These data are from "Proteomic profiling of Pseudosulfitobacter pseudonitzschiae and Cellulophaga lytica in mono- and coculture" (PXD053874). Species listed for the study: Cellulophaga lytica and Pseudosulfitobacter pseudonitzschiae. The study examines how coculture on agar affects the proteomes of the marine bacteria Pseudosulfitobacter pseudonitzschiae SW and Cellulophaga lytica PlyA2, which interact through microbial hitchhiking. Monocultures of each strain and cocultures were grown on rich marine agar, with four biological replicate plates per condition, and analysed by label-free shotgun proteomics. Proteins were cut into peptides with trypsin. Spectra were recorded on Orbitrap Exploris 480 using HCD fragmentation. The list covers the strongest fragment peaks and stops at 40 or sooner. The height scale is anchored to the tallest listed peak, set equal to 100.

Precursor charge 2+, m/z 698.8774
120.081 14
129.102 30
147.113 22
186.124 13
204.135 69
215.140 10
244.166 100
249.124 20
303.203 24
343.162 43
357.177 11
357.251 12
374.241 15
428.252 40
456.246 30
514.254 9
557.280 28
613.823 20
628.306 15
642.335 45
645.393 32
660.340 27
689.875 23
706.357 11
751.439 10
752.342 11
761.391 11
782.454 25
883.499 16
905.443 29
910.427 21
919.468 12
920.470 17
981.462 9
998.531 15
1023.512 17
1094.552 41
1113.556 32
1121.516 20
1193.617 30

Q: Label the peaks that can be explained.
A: 147.11 (y1 +K); 204.14 (y2 +G); 303.20 (y3 +V); 374.24 (y4 +A); 645.39 (y7 +GTL); 782.45 (y8 +H); 883.50 (y9 +T); 998.53 (y10 +D); 1113.56 (y11 +D); 557.28 (y11++); 613.82 (y12++ +I); 642.34 (y13++ +G); 514.25 (b5); 910.43 (b9); 1023.51 (b10 +L); 1094.55 (b11 +A); 1193.62 (b12 +V); 129.10 (y1-H2O); 186.12 (y2-H2O); 689.88 (prec-H2O++); 215.14 (internal-TL)

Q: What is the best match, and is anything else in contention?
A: LGIDDTHGTLAVGK
Match confidence: almost certain
Other possibilities: -

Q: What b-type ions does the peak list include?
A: b5, b9, b10, b11 and b12.

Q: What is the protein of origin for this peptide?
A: Amidohydrolase 3 (Celly_0273, F0RH70, Cellulophaga lytica), residues 368 to 381.

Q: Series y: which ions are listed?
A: y1, y2, y3, y4, y7, y8, y9, y10, y11, y12 and y13.